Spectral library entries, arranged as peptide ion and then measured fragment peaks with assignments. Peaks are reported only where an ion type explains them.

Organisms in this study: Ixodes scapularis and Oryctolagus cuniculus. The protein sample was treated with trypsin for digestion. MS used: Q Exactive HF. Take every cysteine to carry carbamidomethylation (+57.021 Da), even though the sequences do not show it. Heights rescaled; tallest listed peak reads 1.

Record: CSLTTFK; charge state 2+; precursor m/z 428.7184
84.082 (I=0.64) <imm. K-NH3>,
86.097 (I=1.00) <imm. L/I>,
120.082 (I=0.43) <imm. F>,
129.103 (I=0.63) <y1-H2O+>,
130.087 (I=0.23) <y1-NH3+>,
133.044 (I=0.32) <a1+>,
147.114 (I=0.38) <y1+>,
220.077 (I=0.19) <a2+>,
248.072 (I=0.09) <b2+>,
294.183 (I=0.10) <y2+>,
343.146 (I=0.07) <b3-H2O+>,
395.232 (I=0.06) <y3+>,
419.715 (I=0.09) <prec-H2O++>,
496.280 (I=0.20) <y4+>,
609.367 (I=0.06) <y5+>
Confidence: near certain, 99%

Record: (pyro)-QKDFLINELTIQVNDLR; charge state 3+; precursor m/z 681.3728
175.120 (I=0.23) <y1+>,
187.145 (I=0.13) <int(LT-CO)>,
215.140 (I=0.11) <int(LT)>,
226.083 (I=0.05) <int(NE-H2O)>,
228.136 (I=0.14) <int(IN)>,
240.135 (I=0.14) <b2+>,
242.152 (I=0.11) <int(IQ)>,
244.094 (I=0.18) <int(NE)>,
288.205 (I=1.00) <y2+>,
341.219 (I=0.12) <int(LIN)>,
355.164 (I=0.10) <b3+>,
357.179 (I=0.10) <int(INE)>,
376.190 (I=0.06) <int(DFL)>,
486.251 (I=0.09) <b8++>,
517.277 (I=0.26) <y4+>,
587.320 (I=0.10) <a5+>,
593.313 (I=0.10) <b10++>,
615.318 (I=0.18) <b5+>,
616.344 (I=0.63) <y5+>,
726.393 (I=0.14) <y6-H2O+>,
727.382 (I=0.23) <y6-NH3+>,
728.398 (I=0.24) <b6+>,
744.405 (I=0.75) <y6+>,
842.440 (I=0.05) <b7+>,
857.491 (I=0.36) <y7+>,
954.471 (I=0.10) <b8-NH3+>,
958.541 (I=0.31) <y8+>,
971.489 (I=0.13) <b8+>,
1071.622 (I=0.09) <y9+>,
1167.607 (I=0.14) <b10-H2O+>
Confidence: near certain, 99%

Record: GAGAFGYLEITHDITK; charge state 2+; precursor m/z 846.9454
120.082 (I=0.44) <imm. F>,
129.067 (I=0.15) <b2+>,
129.103 (I=0.24) <y1-H2O+>,
130.087 (I=0.12) <y1-NH3+>,
136.077 (I=0.41) <imm. Y>,
147.114 (I=0.21) <y1+>,
186.089 (I=0.39) <b3+>,
229.132 (I=0.44) <a4+>,
248.162 (I=0.28) <y2+>,
257.126 (I=0.37) <b4+>,
361.246 (I=0.15) <y3+>,
368.161 (I=0.10) <int(FGY)>,
376.202 (I=0.29) <a5+>,
404.195 (I=0.10) <b5+>,
443.207 (I=0.10) <b6-H2O+>,
467.228 (I=0.16) <int(ITHD)>,
476.278 (I=0.22) <y4+>,
606.272 (I=0.31) <b7-H2O+>,
613.336 (I=0.33) <y5+>,
645.348 (I=0.13) <y11++>,
696.377 (I=0.10) <y6-H2O+>,
714.384 (I=1.00) <y6+>,
718.881 (I=0.19) <y12++>,
719.380 (I=0.23) <y12++ 13C>,
827.470 (I=0.48) <y7+>,
938.509 (I=0.13) <y8-H2O+>,
956.513 (I=0.64) <y8+>,
1069.597 (I=0.72) <y9+>,
1232.660 (I=0.29) <y10+>,
1289.684 (I=0.73) <y11+>,
1332.636 (I=0.11) <b13+>,
1436.750 (I=0.31) <y12+>
Confidence: very likely, 90%

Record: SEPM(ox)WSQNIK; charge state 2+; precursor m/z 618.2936
86.097 (I=0.35) <imm. L/I>,
87.056 (I=0.03) <imm. N>,
101.072 (I=0.29) <imm. Q>,
102.056 (I=0.03) <imm. E>,
129.103 (I=0.35) <y1-H2O+>,
130.087 (I=0.14) <y1-NH3+>,
147.114 (I=0.20) <y1+>,
159.093 (I=0.08) <imm. W>,
189.088 (I=0.29) <a2+>,
217.084 (I=0.12) <b2+>,
356.233 (I=0.03) <y3-H2O+>,
374.242 (I=0.06) <y3+>,
431.177 (I=0.03) <int(PM(ox)W)>,
478.257 (I=0.26) <y8-CH4SO++>,
502.303 (I=0.06) <y4+>,
510.257 (I=1.00) <y8++>,
589.334 (I=0.21) <y5+>,
760.317 (I=0.09) <int(PM(ox)WSQN)>,
775.416 (I=0.51) <y6+>,
858.453 (I=0.10) <y7-CH4SO+>,
922.457 (I=0.07) <y7+>,
1019.507 (I=0.04) <y8+>
Confidence: near certain, 99%

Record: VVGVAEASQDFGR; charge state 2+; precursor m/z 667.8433
101.072 (I=0.10) <imm. Q>,
120.082 (I=0.46) <imm. F>,
171.150 (I=1.00) <a2+>,
175.120 (I=0.29) <y1+>,
199.145 (I=0.60) <b2+>,
228.136 (I=0.12) <int(GVA)>,
232.141 (I=0.10) <y2+>,
256.167 (I=0.85) <b3+>,
327.205 (I=0.19) <int(VGVA)>,
379.211 (I=0.25) <y3+>,
494.240 (I=0.10) <y4+>,
709.331 (I=0.32) <y6+>,
780.367 (I=0.40) <y7+>,
909.414 (I=0.27) <y8+>,
980.450 (I=0.51) <y9+>,
1136.541 (I=0.26) <y11+>
Confidence: near certain, 99%

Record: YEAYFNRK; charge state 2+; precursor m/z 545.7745
84.045 (I=0.10) <imm. E-H2O>,
84.082 (I=0.24) <imm. K-NH3>,
102.056 (I=0.04) <imm. E>,
120.082 (I=0.04) <imm. F>,
129.103 (I=0.25) <y1-H2O+>,
130.087 (I=0.08) <y1-NH3+>,
136.077 (I=1.00) <imm. Y>,
147.114 (I=0.18) <y1+>,
265.120 (I=0.60) <a2+>,
293.116 (I=0.45) <b2+>,
364.153 (I=0.10) <b3+>,
417.259 (I=0.04) <y3+>,
564.330 (I=0.21) <y4+>,
727.392 (I=0.13) <y5+>,
798.430 (I=0.19) <y6+>
Confidence: near certain, 99%